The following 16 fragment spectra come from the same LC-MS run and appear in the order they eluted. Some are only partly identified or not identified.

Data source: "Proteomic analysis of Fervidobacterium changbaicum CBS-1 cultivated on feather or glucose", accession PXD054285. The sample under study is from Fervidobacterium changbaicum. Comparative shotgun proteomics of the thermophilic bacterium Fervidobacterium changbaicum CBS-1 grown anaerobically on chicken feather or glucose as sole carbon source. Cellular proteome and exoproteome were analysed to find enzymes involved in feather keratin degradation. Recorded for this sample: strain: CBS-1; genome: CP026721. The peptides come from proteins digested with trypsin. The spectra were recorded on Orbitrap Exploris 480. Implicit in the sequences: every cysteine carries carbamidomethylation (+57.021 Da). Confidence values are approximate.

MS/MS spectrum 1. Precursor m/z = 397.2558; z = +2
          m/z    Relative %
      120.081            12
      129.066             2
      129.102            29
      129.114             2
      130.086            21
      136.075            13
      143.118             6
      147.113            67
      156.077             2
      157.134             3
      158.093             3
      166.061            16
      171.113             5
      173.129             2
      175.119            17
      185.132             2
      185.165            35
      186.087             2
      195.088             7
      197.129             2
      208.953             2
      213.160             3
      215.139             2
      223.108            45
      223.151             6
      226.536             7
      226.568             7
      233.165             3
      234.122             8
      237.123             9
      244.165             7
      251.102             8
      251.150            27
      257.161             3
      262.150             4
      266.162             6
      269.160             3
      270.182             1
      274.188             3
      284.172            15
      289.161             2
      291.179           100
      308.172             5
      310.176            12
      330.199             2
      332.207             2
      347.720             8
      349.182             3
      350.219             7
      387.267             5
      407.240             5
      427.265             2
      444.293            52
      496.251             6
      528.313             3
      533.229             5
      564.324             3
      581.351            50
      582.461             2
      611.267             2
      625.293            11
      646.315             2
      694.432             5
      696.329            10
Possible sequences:
1) VIHGIVR [90%]
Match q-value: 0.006; Taxon: Fervidobacterium changbaicum; Observed mass: 792.497 Da
Assignments:
* 129.114 = imm. R
* 143.118 = int GI-CO
* 158.093 = y1-NH3
* 171.113 = int GI
* 175.119 = y1
* 185.165 = a2
* 195.088 = int HG
* 213.160 = b2
* 251.150 = int IH
* 257.161 = y2-NH3
* 270.182 = int GIV
* 274.188 = y2
* 291.179 = y5(2+)
* 308.172 = int IHG
* 332.207 = b3-H2O
* 347.720 = y6(2+)
* 350.219 = b3
* 387.267 = y3
* 407.240 = b4
* 427.265 = y4-NH3
* 444.293 = y4
* 564.324 = y5-NH3
* 581.351 = y5
* 694.432 = y6

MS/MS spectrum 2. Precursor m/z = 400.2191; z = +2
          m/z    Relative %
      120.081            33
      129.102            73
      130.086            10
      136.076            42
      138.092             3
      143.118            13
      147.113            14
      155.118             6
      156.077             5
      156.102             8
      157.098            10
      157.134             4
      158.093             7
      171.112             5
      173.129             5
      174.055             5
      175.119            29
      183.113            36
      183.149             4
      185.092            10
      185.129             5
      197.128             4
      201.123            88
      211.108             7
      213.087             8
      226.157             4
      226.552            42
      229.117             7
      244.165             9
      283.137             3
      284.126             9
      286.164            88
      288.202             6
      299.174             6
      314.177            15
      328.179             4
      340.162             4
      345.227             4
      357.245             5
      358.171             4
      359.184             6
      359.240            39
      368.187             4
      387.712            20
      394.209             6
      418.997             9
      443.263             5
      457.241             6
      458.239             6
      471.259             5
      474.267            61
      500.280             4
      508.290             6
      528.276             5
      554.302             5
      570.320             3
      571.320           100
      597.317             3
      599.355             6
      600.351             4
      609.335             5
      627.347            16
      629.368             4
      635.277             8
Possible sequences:
1) EVPDAIR [85%]
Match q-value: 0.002; Taxon: Fervidobacterium changbaicum; Observed mass: 798.424 Da
Assignments:
* 157.134 = int AI-CO
* 158.093 = y1-NH3
* 175.119 = y1
* 185.092 = int PD-CO
* 185.129 = int AI
* 197.128 = int VP
* 201.123 = a2
* 211.108 = b2-H2O
* 213.087 = int PD
* 229.117 = b2
* 284.126 = int PDA
* 286.164 = y5(2+)
* 288.202 = y2
* 359.240 = y3
* 457.241 = y4-NH3
* 474.267 = y4
* 571.320 = y5

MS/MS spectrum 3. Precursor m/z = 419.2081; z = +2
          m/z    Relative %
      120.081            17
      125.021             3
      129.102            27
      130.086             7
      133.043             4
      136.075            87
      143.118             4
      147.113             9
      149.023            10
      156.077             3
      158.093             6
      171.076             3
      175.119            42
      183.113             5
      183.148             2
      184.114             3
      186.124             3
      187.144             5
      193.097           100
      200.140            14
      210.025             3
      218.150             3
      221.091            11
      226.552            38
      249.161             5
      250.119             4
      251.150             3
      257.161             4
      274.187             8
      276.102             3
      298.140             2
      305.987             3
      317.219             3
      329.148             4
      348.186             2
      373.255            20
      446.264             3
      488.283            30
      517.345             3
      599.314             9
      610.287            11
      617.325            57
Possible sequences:
1) GYEDVVR [95%]
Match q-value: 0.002; Taxon: Fervidobacterium changbaicum; Observed mass: 836.402 Da
Assignments:
* 136.075 = imm. Y
* 158.093 = y1-NH3
* 175.119 = y1
* 193.097 = a2
* 221.091 = b2
* 257.161 = y2-NH3
* 274.187 = y2
* 373.255 = y3
* 488.283 = y4
* 599.314 = y5-H2O
* 617.325 = y5

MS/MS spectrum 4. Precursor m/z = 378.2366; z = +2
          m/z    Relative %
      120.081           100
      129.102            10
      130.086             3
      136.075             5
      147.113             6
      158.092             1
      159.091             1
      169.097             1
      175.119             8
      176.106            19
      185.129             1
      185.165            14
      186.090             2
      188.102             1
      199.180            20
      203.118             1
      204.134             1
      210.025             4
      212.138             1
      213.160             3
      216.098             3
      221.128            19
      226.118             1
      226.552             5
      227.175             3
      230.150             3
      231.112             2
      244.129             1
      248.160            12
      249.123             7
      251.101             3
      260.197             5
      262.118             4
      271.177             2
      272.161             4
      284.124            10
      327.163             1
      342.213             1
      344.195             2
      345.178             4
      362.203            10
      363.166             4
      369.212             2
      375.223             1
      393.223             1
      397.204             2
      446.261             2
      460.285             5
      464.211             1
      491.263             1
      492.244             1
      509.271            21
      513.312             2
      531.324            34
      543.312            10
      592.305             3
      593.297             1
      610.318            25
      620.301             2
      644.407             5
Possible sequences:
1) VLPADLK [80%]
Observed mass: 754.459 Da
Assignments:
* 129.102 = y1-H2O
* 130.086 = y1-NH3
* 147.113 = y1
* 185.165 = a2
* 213.160 = b2
* 260.197 = y2
* 272.161 = y5(2+)
* 375.223 = y3
* 446.261 = y4
* 543.312 = y5

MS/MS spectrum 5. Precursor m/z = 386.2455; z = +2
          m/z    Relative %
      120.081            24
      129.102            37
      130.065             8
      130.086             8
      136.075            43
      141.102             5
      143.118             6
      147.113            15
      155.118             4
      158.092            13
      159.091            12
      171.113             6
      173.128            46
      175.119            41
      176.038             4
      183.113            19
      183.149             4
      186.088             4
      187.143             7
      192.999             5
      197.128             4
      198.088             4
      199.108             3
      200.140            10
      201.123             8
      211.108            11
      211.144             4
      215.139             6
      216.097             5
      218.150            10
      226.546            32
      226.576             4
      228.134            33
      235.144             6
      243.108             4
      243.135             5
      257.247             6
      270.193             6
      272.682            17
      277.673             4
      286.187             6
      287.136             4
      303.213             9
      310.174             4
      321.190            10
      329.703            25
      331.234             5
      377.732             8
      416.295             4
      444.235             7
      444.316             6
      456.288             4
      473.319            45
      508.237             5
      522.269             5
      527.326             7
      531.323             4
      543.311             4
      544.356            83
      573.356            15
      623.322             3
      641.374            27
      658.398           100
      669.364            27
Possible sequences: unidentified
Observed mass: 770.476 Da

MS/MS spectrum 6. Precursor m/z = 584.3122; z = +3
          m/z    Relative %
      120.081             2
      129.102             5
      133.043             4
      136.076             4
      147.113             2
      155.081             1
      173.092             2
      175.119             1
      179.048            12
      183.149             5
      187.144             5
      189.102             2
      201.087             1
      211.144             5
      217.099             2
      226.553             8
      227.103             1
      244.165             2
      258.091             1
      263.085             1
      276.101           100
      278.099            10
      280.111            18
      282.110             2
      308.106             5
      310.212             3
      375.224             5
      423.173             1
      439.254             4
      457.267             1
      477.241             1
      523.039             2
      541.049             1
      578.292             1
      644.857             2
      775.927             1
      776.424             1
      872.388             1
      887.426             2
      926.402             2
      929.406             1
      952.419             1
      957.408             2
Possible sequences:
1) AEYVGKLDLAKEEGTK [50%]
Observed mass: 1749.915 Da
Assignments:
* 129.102 = y1-H2O
* 136.076 = imm. Y
* 147.113 = y1
* 173.092 = a2
* 201.087 = b2
* 644.857 = y12(2+)
* 775.927 = y14(2+)
* 776.424 = y14(2+) iso1

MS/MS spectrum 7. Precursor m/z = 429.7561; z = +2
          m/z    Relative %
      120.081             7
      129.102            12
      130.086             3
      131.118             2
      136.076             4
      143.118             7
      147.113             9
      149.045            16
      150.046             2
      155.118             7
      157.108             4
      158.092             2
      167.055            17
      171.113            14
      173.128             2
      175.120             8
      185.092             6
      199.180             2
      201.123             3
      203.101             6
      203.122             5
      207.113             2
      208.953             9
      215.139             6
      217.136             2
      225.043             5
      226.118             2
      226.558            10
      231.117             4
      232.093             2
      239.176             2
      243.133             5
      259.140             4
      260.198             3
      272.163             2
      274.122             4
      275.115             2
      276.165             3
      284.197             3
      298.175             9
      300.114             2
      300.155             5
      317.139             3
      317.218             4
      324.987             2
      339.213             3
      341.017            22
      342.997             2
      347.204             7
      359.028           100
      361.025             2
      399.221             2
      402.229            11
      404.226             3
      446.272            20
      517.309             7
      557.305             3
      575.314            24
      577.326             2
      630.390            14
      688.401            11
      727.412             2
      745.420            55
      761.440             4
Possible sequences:
1) IGLEVATR [99%]
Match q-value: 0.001; Taxon: Fervidobacterium changbaicum; Observed mass: 857.498 Da
Assignments:
* 143.118 = a2
* 157.108 = y1-H2O
* 158.092 = y1-NH3
* 171.113 = b2
* 175.120 = y1
* 259.140 = y2-NH3
* 276.165 = y2
* 284.197 = b3
* 300.155 = int GLE
* 347.204 = y3
* 399.221 = int GLEV
* 446.272 = y4
* 557.305 = y5-H2O
* 575.314 = y5
* 688.401 = y6
* 727.412 = y7-H2O
* 745.420 = y7

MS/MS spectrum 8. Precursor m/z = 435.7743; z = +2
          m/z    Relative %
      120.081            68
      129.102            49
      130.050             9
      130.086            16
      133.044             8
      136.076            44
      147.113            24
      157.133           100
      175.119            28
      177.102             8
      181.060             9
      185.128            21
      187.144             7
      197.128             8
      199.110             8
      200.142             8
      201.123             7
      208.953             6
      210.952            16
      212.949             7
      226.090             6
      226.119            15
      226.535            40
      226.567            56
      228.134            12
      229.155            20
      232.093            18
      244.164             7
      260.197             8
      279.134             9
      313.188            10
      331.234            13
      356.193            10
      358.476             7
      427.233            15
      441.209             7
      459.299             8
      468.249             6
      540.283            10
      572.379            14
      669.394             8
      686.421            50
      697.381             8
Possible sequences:
1) ALNLQALK [95%]
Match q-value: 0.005; Taxon: Fervidobacterium changbaicum; Observed mass: 869.534 Da
Assignments:
* 129.102 = y1-H2O
* 130.086 = y1-NH3
* 147.113 = y1
* 157.133 = a2
* 185.128 = b2
* 260.197 = y2
* 313.188 = int LQA
* 331.234 = y3
* 356.193 = int NLQ
* 427.233 = int NLQA
* 572.379 = y5
* 669.394 = y6-NH3
* 686.421 = y6

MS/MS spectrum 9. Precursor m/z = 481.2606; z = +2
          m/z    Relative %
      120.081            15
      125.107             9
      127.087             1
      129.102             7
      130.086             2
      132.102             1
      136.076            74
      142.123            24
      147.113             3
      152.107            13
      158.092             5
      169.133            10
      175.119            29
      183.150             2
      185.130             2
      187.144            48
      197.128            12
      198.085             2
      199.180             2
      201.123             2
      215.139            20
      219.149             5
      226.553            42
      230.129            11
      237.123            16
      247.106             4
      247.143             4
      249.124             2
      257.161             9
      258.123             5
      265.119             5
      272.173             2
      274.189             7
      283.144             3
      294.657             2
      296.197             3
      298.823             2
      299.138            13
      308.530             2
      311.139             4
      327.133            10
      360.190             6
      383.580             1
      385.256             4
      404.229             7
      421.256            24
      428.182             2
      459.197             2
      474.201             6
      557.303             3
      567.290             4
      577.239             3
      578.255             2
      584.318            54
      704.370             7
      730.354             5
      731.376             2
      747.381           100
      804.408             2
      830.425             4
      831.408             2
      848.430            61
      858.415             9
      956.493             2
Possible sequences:
1) LTYYFVR [98%]
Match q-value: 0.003; Taxon: Fervidobacterium changbaicum; Observed mass: 960.507 Da
Assignments:
* 120.081 = imm. F
* 136.076 = imm. Y
* 158.092 = y1-NH3
* 175.119 = y1
* 187.144 = a2
* 197.128 = b2-H2O
* 215.139 = b2
* 219.149 = int FV-CO
* 237.123 = int TY-CO
* 247.106 = int TY-H2O
* 247.143 = int FV
* 257.161 = y2-NH3
* 265.119 = int TY
* 274.189 = y2
* 283.144 = int YF-CO
* 299.138 = int YY-CO
* 311.139 = int YF
* 327.133 = int YY
* 360.190 = b3-H2O
* 404.229 = y3-NH3
* 421.256 = y3
* 428.182 = int TYY
* 474.201 = int YYF
* 567.290 = y4-NH3
* 584.318 = y4
* 730.354 = y5-NH3
* 747.381 = y5
* 830.425 = y6-H2O
* 831.408 = y6-NH3
* 848.430 = y6

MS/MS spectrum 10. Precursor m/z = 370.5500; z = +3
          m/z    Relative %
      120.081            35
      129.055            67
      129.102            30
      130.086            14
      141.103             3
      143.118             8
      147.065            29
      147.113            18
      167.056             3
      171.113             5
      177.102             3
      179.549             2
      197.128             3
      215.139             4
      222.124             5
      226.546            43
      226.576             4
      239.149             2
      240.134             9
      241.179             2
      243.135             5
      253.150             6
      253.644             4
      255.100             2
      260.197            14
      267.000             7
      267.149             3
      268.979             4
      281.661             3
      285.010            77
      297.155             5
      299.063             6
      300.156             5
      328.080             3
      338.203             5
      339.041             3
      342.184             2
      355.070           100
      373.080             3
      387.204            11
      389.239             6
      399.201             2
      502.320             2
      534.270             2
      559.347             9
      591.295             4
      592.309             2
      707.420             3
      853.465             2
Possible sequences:
1) QKFFGIELK [99%]
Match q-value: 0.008; Taxon: Fervidobacterium changbaicum; Observed mass: 1108.628 Da
Assignments:
* 120.081 = b2-H2O(2+)
* 129.102 = y1-H2O
* 130.086 = y1-NH3
* 147.113 = y1
* 239.149 = b2-H2O
* 240.134 = b2-NH3
* 260.197 = y2
* 267.149 = b4-H2O(2+)
* 300.156 = int GIE
* 387.204 = b3-NH3
* 389.239 = y3
* 502.320 = y4
* 534.270 = b4-NH3
* 559.347 = y5
* 591.295 = b5-NH3

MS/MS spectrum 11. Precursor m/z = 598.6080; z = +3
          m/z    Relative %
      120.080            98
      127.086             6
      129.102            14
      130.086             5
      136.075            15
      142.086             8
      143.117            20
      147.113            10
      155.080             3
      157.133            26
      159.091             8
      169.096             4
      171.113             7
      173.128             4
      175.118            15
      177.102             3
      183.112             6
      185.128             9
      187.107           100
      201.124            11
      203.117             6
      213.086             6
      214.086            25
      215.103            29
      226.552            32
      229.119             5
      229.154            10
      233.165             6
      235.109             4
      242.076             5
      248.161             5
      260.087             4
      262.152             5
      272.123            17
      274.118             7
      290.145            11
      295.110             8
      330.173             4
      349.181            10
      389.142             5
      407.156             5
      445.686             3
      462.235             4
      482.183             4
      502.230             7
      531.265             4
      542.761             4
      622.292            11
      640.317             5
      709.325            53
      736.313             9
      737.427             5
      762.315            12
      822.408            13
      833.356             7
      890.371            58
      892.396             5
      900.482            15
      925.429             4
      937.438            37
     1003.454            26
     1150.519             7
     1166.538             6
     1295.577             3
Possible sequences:
1) DVGIDGSFIGAYGHDDR [98%]
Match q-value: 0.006; Taxon: Fervidobacterium changbaicum; Observed mass: 1792.802 Da
Assignments:
* 120.080 = imm. F
* 136.075 = imm. Y
* 143.117 = int GI-CO
* 171.113 = int GI
* 175.118 = y1
* 187.107 = a2
* 201.124 = int ID-CO
* 215.103 = b2
* 229.119 = int ID
* 242.076 = int DGS-H2O
* 260.087 = int DGS
* 272.123 = b3
* 290.145 = y2
* 407.156 = int DGSF
* 445.686 = y8(2+)
* 502.230 = y9(2+)
* 762.315 = y6
* 833.356 = y7
* 890.371 = y8
* 1003.454 = y9
* 1150.519 = y10

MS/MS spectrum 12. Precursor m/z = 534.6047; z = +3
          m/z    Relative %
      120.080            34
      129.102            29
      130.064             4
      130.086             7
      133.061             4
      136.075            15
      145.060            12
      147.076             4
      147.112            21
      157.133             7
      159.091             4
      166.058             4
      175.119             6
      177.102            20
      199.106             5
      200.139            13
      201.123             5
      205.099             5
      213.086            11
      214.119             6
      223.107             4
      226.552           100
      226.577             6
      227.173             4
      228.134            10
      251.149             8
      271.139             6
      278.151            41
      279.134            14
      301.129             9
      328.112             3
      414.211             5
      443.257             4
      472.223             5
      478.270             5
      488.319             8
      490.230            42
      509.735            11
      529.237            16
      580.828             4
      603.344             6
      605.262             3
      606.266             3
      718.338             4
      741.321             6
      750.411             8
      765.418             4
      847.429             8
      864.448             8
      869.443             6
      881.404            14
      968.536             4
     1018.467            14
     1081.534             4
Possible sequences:
1) SGVNLIHYIDPDMK [99%]
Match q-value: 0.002; Taxon: Fervidobacterium changbaicum; Observed mass: 1600.792 Da
Assignments:
* 129.102 = y1-H2O
* 130.086 = y1-NH3
* 136.075 = imm. Y
* 145.060 = b2
* 147.112 = y1
* 271.139 = int GVN
* 278.151 = y2
* 328.112 = int DPD
* 414.211 = int IHY
* 472.223 = y4-H2O
* 490.230 = y4
* 509.735 = y8(2+)
* 529.237 = int HYID
* 605.262 = y5
* 718.338 = y6
* 881.404 = y7
* 1018.467 = y8

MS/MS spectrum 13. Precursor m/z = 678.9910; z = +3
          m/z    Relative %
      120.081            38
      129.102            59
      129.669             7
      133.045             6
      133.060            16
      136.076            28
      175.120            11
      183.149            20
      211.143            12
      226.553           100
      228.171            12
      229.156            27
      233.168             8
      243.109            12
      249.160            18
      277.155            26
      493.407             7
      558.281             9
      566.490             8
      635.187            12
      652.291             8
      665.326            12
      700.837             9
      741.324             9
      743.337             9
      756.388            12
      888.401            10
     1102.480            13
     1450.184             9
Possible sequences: not identified
Observed mass: 2033.951 Da

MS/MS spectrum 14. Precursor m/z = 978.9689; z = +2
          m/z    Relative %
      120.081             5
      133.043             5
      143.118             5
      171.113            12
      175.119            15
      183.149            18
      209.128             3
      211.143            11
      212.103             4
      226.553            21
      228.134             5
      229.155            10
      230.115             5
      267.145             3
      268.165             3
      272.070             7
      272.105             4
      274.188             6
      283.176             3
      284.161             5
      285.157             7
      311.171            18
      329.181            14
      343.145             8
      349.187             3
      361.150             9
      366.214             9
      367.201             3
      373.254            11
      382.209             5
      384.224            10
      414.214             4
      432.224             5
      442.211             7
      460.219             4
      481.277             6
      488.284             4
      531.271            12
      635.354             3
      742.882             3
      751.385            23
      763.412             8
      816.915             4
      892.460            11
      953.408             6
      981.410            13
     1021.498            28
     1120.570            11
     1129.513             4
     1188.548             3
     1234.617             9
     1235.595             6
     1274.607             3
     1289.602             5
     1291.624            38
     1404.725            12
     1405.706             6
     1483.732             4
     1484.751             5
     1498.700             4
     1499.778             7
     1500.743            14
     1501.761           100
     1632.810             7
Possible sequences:
1) NIDNLPM[Oxidation]YVNSFCVVR [35%]
Observed mass: 1955.923 Da
Assignments:
* 120.081 = imm. F
* 133.043 = imm. C(cam)
* 175.119 = y1
* 228.134 = b2
* 274.188 = y2
* 373.254 = y3
* 1500.743 = y12

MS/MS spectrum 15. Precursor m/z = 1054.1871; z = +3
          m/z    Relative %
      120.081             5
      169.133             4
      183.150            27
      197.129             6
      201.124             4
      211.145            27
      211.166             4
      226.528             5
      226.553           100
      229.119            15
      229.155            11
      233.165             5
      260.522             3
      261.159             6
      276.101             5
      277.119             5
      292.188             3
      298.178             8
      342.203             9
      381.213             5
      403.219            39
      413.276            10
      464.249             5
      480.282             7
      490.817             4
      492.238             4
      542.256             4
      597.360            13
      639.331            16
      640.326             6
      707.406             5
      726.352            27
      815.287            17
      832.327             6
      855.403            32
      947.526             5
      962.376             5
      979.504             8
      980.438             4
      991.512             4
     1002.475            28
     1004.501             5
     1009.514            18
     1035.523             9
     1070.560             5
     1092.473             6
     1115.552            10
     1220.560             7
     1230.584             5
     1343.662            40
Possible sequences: no confident match
Observed mass: 3159.539 Da

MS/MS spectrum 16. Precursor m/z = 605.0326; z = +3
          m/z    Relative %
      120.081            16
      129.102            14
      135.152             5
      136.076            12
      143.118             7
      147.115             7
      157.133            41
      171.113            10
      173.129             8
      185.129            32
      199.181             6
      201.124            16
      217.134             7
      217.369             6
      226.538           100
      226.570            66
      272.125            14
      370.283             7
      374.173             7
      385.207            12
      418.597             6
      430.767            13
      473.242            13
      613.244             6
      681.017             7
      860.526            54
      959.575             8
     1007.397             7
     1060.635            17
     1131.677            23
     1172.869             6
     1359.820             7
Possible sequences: no peptide assigned
Observed mass: 1812.076 Da